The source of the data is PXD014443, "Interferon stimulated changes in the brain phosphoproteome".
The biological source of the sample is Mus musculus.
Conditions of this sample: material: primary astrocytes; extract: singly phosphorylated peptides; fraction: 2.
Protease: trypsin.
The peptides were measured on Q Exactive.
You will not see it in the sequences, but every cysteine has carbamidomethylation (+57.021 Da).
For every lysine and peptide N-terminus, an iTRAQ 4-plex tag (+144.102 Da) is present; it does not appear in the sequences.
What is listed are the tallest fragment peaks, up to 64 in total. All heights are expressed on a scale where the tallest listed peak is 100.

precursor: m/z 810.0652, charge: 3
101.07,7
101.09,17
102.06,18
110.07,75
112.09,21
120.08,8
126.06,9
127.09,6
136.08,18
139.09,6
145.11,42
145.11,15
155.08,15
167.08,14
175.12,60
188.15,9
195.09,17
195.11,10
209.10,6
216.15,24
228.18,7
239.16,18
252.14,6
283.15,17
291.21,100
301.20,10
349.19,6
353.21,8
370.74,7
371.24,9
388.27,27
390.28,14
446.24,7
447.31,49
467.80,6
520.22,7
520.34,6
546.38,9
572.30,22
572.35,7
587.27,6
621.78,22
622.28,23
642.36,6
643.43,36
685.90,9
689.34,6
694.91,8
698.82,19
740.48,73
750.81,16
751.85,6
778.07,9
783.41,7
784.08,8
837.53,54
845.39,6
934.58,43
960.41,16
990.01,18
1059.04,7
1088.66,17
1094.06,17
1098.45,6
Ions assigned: imm. Q = 101.07; imm. H = 110.07; imm. R-NH3 = 112.09; imm. F = 120.08; internal-PG-CO = 127.09; tag ion = 145.11; internal-PG = 155.08; a1 = 188.15; internal-HG = 195.09; internal-PP = 195.11; b1 = 216.15; internal-PGP = 252.14; y1 = 291.21; internal-PGPP = 349.19; b2 = 353.21; y6(2+) = 370.74; y2 = 390.28; internal-PGPPP = 446.24; y3 = 447.31; y8(2+) = 467.80; b9(2+) = 587.27; b10-H3PO4(2+) = 621.78; b10-H3PO4(2+) iso1 = 622.28; y5 = 643.43; y13-H3PO4(2+) = 685.90; b12-H3PO4(2+) = 698.82; y6 = 740.48; y7 = 837.53; b6 = 845.39; y8 = 934.58; b7 = 960.41; y10 = 1088.66
Proposed peptides: {"AHGCFQDGRS[+79.9663]PGPPPPVGVK": "confident, 99%"}
Monoisotopic mass: 2427.1762 Da
Mass error: -1.0 ppm
Bond coverage: 13 of 19
From protein: Probable E3 ubiquitin-protein ligase IRF2BPL (Irf2bpl, Q8K3X4)
Organism: Mus musculus
Neutral mass: 2427.174 Da